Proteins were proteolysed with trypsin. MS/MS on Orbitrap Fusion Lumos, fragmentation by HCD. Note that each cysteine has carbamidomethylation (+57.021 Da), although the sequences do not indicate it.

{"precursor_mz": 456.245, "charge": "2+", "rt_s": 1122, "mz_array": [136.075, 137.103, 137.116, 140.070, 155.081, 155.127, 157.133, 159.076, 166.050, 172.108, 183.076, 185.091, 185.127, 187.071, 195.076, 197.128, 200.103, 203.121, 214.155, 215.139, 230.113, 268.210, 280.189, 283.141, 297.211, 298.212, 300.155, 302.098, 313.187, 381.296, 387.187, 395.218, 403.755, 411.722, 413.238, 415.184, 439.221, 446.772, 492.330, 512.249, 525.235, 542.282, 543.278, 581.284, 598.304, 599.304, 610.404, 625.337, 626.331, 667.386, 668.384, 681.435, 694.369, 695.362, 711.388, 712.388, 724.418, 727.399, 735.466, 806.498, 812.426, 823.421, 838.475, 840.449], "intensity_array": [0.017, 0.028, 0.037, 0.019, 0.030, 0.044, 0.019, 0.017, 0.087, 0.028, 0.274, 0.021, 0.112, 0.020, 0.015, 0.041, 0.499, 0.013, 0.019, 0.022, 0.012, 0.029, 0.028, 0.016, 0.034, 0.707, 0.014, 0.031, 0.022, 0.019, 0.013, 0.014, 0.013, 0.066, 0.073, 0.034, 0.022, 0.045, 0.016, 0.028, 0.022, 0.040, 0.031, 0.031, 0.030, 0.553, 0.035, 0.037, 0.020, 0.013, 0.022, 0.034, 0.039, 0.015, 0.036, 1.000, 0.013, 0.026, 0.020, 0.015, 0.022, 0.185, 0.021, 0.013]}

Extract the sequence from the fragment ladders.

The precursor at m/z 456.245 with charge 2+ has a neutral mass of 910.475 Da.

y-ion series, C-terminus onward, starting at 19.018 (water plus a proton):
y1 185.127: +166.109 = R(+10.01)
y2 298.212: +113.085 = L/I
y3 413.238: +115.026 = D
y4 542.282: +129.044 = E
y5 599.304: +57.022 = G
y6 712.388: +113.084 = L/I
y7 840.449: +128.061 = Q
Last y ion to whole peptide (MH+): 71.03 = A

b series, reading in from the N-terminus, initial value a proton (1.007):
b2 200.103: +199.096 = a gap that could be A + Q
b3 313.187: +113.084 = L/I

With a calculated mass of 910.475 Da, AQLGEDIR(+10) is the matched peptide. These steps cannot tell L from I.

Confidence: 99%
Interpreted peaks: 159.076 = int(GE-CO) | 172.108 = a(2) | 183.076 = b(2)-NH3 | 185.127 = y(1) | 187.071 = int(GE) | 200.103 = b(2) | 298.212 = y(2) | 300.155 = y(5)++ | 302.098 = int(GED) | 313.187 = b(3) | 411.722 = y(7)-H2O++ | 413.238 = y(3) | 415.184 = int(LGED) | 542.282 = y(4) | 599.304 = y(5) | 694.369 = y(6)-H2O | 695.362 = y(6)-NH3 | 712.388 = y(6) | 823.421 = y(7)-NH3 | 840.449 = y(7)